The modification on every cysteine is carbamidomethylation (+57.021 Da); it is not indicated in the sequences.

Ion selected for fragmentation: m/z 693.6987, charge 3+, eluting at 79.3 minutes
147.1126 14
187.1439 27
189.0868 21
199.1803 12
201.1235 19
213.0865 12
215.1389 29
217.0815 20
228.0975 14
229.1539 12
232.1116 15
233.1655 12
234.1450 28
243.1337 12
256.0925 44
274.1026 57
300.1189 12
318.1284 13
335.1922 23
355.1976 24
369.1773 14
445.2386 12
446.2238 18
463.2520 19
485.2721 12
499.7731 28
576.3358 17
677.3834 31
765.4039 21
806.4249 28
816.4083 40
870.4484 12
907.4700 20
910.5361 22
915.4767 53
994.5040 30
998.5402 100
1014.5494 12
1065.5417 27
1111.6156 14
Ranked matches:
* SETLKQEVVASTETLQTSK	firm
Mods: none | Molecular formula: C87H151N23O35 | Calculated monoisotopic mass: 2078.0743 Da | Protein: Si:dkeyp-113d7.4 protein (krt1-19e, Q1JQ08) | Position in protein: 326-344 | Organism: Danio rerio
Fragment assignments: 915.48 = b_8+, 816.41 = b_7+, 677.38 = y_6+, 994.50 = y_9+, 215.14 = TL internal, 234.15 = y_2+, 806.42 = y_7+, 187.14 = TL-CO internal, 1065.54 = y_10+, 335.19 = y_3+, 189.09 = a_2+, 217.08 = b_2+, 907.47 = y_8+, 463.25 = y_4+, 446.22 = y_4-NH3+, 576.34 = y_5+, 147.11 = y_1+, 318.13 = b_3+, 485.27 = KQEV internal, 1014.55 = b_9+, 445.24 = y_4-H2O+, 300.12 = b_3-H2O+

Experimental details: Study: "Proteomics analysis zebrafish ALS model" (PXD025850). organism=Danio rerio. Conditions of this sample: material: whole larvae; time: 6 days post fertilization. The protease here was trypsin. MS/MS acquired on Q Exactive.